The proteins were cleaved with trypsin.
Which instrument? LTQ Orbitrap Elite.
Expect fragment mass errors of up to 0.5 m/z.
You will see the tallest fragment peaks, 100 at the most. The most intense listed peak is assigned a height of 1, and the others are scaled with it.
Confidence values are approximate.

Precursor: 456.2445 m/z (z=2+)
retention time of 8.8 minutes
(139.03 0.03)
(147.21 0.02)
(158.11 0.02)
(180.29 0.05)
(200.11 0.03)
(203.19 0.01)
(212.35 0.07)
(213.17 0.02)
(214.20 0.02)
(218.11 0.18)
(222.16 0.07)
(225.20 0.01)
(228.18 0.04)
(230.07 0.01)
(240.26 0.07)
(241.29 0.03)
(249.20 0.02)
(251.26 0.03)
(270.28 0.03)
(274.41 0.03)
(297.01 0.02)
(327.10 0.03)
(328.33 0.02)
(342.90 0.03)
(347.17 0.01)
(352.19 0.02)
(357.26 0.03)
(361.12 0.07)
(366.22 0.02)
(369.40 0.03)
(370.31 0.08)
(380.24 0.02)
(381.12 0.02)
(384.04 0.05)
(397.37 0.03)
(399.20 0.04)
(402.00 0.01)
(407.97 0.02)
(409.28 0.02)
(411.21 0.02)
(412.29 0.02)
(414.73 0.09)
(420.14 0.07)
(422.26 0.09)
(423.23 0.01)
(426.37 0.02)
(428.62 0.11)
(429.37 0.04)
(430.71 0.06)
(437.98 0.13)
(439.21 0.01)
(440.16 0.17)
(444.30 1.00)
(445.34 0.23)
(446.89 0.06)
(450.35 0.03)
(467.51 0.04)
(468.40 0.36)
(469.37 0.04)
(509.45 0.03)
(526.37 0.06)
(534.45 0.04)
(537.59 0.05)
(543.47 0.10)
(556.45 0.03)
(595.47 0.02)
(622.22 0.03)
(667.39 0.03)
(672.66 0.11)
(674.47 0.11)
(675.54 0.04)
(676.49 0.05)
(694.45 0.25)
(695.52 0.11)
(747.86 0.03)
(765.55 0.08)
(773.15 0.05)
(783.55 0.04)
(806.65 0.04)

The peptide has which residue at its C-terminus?
Lysine, i.e. K.

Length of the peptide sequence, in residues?
It contains 8 residues.

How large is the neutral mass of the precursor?
910.474 Da, calculated as (m/z − 1.00728) × 2.

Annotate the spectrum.
147.21	y1
218.11	y2
444.30	y4
543.47	y5
672.66	y6
240.26	b2
369.40	b3
468.40	b4
694.45	b6
765.55	b7
426.37	y4-H2O
526.37	y5-NH3
783.55	y7-NH3
222.16	b2-H2O
352.19	b3-NH3
450.35	b4-H2O
676.49	b6-H2O
212.35	a2
445.34	y4 M+1
469.37	b4 M+1
695.52	b6 M+1

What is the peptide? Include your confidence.
(pyro)-QKEVPEAK
Match probability: 0.98

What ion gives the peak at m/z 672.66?
m/z 672.66 represents y6, namely the last 6 residues (EVPEAK), charge 1+.